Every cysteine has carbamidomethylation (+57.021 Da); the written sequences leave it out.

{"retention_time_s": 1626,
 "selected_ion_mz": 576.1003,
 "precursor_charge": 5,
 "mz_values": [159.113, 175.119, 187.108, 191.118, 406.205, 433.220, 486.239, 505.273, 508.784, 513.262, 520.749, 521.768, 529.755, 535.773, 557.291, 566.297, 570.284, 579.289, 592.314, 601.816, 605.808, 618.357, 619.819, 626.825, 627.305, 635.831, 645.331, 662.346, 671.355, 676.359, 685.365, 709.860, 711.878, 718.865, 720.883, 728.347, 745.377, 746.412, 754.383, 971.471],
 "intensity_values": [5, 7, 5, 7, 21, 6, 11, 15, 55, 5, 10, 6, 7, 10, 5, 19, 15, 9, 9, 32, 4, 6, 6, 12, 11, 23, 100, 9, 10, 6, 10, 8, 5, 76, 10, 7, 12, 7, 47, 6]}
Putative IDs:
* RFEGHTKDVLSVAFSADNRQIVSGSR - 0.99
Modified residues: none
Calculated monoisotopic mass: 2875.4689 Da
Error: -1.3 ppm
Intensity explained: 86%
Backbone bonds with an ion: 18 of 25
Measured neutral mass: 2875.465 Da
Explained peaks: 159.113 -> internal SV-CO, 175.119 -> y1, 187.108 -> internal SV, 406.205 -> y4, 433.220 -> b3, 486.239 -> b8++, 505.273 -> y5, 508.784 -> y9++, 535.773 -> b9++, 557.291 -> y10-H2O++, 566.297 -> y10++, 592.314 -> b10++, 601.816 -> y11++, 618.357 -> y6, 626.825 -> b11-H2O++, 627.305 -> b5, 635.831 -> b11++, 645.331 -> y12++, 676.359 -> b12-H2O++, 685.365 -> b12++, 709.860 -> y13-H2O++, 711.878 -> b13-H2O++, 718.865 -> y13++, 720.883 -> b13++, 728.347 -> b6, 745.377 -> y14-H2O++, 746.412 -> y7, 754.383 -> y14++, 971.471 -> b8

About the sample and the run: This one is from Drosophila melanogaster. Conditions of this sample: material: ovary; genotype: transgenic Zucchini-TurboID; treatment: bait: Zucchini-TurboID; extract: streptavidin-enriched biotinylated peptides. The protein sample was treated with trypsin for digestion. Fragment spectra were generated by HCD and measured on Orbitrap Eclipse.